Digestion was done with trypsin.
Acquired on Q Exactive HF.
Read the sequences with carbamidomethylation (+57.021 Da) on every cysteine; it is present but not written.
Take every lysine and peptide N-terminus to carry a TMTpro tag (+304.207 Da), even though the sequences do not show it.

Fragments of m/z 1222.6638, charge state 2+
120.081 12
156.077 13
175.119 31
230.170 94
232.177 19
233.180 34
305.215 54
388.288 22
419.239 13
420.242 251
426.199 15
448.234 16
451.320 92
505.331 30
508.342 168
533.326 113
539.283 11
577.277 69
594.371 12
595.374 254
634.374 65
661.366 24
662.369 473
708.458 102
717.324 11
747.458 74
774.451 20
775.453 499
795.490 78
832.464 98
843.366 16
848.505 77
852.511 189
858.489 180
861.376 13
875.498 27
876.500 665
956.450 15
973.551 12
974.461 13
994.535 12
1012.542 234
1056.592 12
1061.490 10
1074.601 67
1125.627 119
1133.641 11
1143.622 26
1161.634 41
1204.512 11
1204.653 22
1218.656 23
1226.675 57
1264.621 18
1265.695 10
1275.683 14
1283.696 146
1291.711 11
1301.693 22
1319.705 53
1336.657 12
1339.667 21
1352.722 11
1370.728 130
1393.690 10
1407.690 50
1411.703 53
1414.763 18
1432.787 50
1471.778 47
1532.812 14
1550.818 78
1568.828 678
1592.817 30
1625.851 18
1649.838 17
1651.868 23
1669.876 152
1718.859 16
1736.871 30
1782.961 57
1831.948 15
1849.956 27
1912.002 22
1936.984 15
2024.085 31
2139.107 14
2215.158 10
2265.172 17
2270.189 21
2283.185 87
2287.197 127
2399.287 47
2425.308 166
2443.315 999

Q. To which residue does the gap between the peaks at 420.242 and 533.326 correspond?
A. Observed difference: 113.084. Matching residue: leucine or isoleucine (L/I). Residue mass: 113.084.

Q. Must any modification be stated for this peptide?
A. Nope.

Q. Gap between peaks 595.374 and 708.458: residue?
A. The step is 113.084; leucine or isoleucine (L/I) has residue mass 113.084 and matches it.

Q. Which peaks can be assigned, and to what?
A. y_1 = 451.32; y_2 = 508.34; y_3 = 595.37; y_4 = 708.46; y_5 = 795.49; y_6 = 852.51; y_7 = 1012.54; y_8 = 1125.63; y_9 = 1226.68; y_10 = 1283.70; y_11 = 1370.73; y_12 = 1471.78; y_13 = 1568.83; y_14 = 1669.88; y_15 = 1782.96; y_16 = 1912.00; b_1 = 420.24; b_2 = 533.33; b_3 = 662.37; b_4 = 775.45; b_5 = 876.50; b_6 = 973.55; b_7 = 1074.60; b_8 = 1161.63; b_9 = 1218.66; b_10 = 1319.71; b_11 = 1432.79; b_12 = 1592.82; b_13 = 1649.84; b_14 = 1736.87; b_15 = 1849.96; b_16 = 1936.98; y_7-H2O = 994.54; y_10-H2O = 1265.70; y_11-H2O = 1352.72; y_13-H2O = 1550.82; y_14-H2O = 1651.87; b_5-H2O = 858.49; b_7-H2O = 1056.59; b_8-H2O = 1143.62; b_10-H2O = 1301.69; b_14-H2O = 1718.86; b_15-H2O = 1831.95; a_2 = 505.33; a_3 = 634.37; a_4 = 747.46; a_5 = 848.51; a_8 = 1133.64; a_10 = 1291.71; tag ion = 305.22

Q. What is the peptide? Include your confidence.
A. {"DLELTPTSGTLCGSLSGK": "99%"}

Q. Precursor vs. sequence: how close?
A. Using the theoretical m/z of 1222.6635, one obtains an error of +0.2 ppm.

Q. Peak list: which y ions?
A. y1, y2, y3, y4, y5, y6, y7, y8, y9, y10, y11, y12, y13, y14, y15 and y16.

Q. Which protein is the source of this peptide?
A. MAGUK p55 subfamily member 2 (Mpp2, D3ZAA9), residues 299 to 316.

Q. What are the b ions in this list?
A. b1, b2, b3, b4, b5, b6, b7, b8, b9, b10, b11, b12, b13, b14, b15 and b16.